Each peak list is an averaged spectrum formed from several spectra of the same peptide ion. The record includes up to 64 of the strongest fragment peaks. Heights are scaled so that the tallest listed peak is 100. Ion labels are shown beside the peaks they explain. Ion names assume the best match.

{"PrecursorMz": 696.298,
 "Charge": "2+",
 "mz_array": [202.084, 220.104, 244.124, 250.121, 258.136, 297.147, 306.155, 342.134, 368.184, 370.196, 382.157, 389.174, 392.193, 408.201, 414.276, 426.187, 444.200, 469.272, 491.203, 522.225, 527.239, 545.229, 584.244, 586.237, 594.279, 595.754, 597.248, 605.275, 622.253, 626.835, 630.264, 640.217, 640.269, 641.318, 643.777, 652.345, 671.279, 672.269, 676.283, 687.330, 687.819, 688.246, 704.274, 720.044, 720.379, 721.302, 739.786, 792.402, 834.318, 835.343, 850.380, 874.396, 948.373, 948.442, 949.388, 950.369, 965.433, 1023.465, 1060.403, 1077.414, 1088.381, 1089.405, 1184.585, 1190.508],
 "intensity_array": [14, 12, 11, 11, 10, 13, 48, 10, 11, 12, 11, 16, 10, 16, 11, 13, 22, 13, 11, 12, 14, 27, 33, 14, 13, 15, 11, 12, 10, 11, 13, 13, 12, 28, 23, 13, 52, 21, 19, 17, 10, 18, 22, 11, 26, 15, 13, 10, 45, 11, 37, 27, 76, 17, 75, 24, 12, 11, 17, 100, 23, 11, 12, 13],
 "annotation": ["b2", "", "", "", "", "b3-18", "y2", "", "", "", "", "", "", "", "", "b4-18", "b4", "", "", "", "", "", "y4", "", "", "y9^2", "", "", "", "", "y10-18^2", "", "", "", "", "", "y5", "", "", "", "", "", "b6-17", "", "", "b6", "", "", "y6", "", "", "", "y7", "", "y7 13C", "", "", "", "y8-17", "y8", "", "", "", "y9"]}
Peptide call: NSLENYSYN(deam)MR [99%]
Mods: deamidation on N9
Chemical formula: C58H86N16O22S
Calculated mass: 1390.5823 Da
Cleavages seen: 7 of 10
Order not fixed by the main ion series: N1-S2, Y8-N9, M10-R11

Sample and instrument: The sample was obtained from Zea mays. Note that fragmentation was by CID.